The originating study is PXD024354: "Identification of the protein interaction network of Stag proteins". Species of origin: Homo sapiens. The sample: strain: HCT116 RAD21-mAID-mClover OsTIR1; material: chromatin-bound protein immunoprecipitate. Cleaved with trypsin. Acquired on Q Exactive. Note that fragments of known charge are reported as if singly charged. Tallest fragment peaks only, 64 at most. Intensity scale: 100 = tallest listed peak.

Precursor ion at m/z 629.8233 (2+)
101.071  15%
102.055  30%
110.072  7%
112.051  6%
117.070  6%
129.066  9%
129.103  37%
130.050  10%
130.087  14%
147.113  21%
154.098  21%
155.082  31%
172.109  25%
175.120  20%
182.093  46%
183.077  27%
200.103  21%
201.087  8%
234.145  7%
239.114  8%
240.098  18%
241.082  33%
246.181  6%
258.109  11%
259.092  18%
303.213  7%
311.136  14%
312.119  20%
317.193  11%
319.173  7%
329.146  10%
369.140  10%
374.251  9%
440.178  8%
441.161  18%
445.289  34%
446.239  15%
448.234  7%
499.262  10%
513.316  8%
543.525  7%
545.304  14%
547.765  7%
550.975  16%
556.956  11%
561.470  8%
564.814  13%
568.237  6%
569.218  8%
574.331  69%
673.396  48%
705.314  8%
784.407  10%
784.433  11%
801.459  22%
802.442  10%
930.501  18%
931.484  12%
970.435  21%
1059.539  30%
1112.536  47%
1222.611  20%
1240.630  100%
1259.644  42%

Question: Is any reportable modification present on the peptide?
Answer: No, none to report.

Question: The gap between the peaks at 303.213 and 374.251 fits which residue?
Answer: Between the peaks lies a gap of 71.038, matching alanine (A), for which the residue mass is 71.037.

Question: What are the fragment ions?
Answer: 147.113 -> y1 +K, 303.213 -> y2 +R, 374.251 -> y3 +A, 445.289 -> y4 +A, 574.331 -> y5 +E, 673.396 -> y6 +V, 801.459 -> y7 +Q, 930.501 -> y8 +E, 1059.539 -> y9 +E, 200.103 -> b2 +QA, 329.146 -> b3 +E, 1112.536 -> b10, 129.103 -> y1-H2O, 130.087 -> y1-NH3, 784.433 -> y7-NH3, 182.093 -> b2-H2O, 183.077 -> b2-NH3, 311.136 -> b3-H2O, 312.119 -> b3-NH3, 440.178 -> b4-H2O, 441.161 -> b4-NH3, 568.237 -> b5-H2O, 569.218 -> b5-NH3, 547.765 -> b10-H2O++, 101.071 -> a1, 172.109 -> a2, 201.087 -> int(AE), 240.098 -> int(EQ-H2O), 241.082 -> int(EE-H2O), 258.109 -> int(EQ), 259.092 -> int(EE), 102.055 -> immonium E

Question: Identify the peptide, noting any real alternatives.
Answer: QAEEQVEAARK
Match confidence: 0.99

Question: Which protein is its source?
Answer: Helicase SRCAP (SRCAP, Q6ZRS2), residues 2334 to 2344.